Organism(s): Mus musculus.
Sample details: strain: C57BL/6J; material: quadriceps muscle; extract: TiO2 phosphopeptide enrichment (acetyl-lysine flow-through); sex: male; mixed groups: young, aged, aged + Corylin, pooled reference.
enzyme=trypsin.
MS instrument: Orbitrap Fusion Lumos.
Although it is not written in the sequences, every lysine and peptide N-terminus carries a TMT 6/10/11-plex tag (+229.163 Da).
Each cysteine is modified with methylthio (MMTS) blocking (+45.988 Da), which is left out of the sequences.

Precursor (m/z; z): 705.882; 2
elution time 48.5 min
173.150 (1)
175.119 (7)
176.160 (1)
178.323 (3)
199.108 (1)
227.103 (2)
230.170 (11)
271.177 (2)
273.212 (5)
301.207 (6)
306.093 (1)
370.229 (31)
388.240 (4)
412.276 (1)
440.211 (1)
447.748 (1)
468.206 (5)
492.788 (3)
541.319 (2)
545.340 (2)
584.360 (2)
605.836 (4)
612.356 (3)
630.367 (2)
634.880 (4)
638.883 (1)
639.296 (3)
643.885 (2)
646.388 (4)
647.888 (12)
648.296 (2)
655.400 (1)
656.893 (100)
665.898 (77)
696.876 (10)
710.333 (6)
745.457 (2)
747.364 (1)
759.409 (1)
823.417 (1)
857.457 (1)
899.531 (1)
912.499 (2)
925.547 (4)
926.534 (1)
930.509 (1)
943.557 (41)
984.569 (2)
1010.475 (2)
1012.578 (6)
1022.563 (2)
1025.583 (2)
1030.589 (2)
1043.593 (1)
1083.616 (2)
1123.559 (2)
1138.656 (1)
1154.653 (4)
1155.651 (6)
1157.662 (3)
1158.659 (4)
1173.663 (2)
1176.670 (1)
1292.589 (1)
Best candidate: AS[Phospho]PTVTSGLLR 99%
Elemental formula: C55[13C]4H105N15[15N]O21P | Calculated mass: 1409.7482 Da | Share of listed intensity explained: 59% | Protein: Leucine-rich repeat flightless-interacting protein 2 (Lrrfip2, A0A668KLE1) | Measured neutral mass: 1409.749 Da
Fragment matches:
175.119	y1
545.340	y5
646.388	y6
745.457	y7
943.557	y9
301.207	b1
468.206	b2
1010.475	b8
1123.559	b9
271.177	y2-17
925.547	y9-18
926.534	y9-17
1012.578	y10-98
370.229	b2-98
648.296	b4-18
747.364	b5-18
912.499	b8-98
1025.583	b9-98
1138.656	b10-98
273.212	a1
440.211	a2
656.893	prec-98(2+)
696.876	prec-18(2+)
199.108	int. PT
230.170	cleaved tag